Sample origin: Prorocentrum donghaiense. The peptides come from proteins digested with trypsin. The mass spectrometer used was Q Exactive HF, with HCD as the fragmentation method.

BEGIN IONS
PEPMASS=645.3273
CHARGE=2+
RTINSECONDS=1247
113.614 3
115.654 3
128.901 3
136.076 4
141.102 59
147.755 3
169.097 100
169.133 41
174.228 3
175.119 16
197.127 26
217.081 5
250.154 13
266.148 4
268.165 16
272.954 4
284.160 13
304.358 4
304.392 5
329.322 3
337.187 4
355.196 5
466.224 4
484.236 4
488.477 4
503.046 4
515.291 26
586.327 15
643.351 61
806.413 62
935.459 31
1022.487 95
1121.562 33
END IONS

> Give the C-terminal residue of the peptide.
It is arginine (R).

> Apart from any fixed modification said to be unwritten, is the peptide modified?
No, none.

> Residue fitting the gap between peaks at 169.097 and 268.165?
The gap is 99.068, which matches valine (V), residue mass 99.068.

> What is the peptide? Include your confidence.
{"APVSEYGAPSGVR": 0.99}

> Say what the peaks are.
169.097 b2, 1022.487 y10, 806.413 y8, 643.351 y7, 141.102 a2, 169.133 internal PV-CO, 1121.562 y11, 935.459 y9, 515.291 y5, 197.127 internal PV, 268.165 b3, 175.119 y1, 586.327 y6, 284.160 internal PVS, 250.154 b3-H2O, 217.081 internal SE, 355.196 b4, 136.076 immonium Y, 466.224 b5-H2O, 484.236 b5, 337.187 b4-H2O, 266.148 internal PVS-H2O

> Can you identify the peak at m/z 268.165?
What appears at m/z 268.165 is b3, namely the first 3 residues (APV), charge 1+.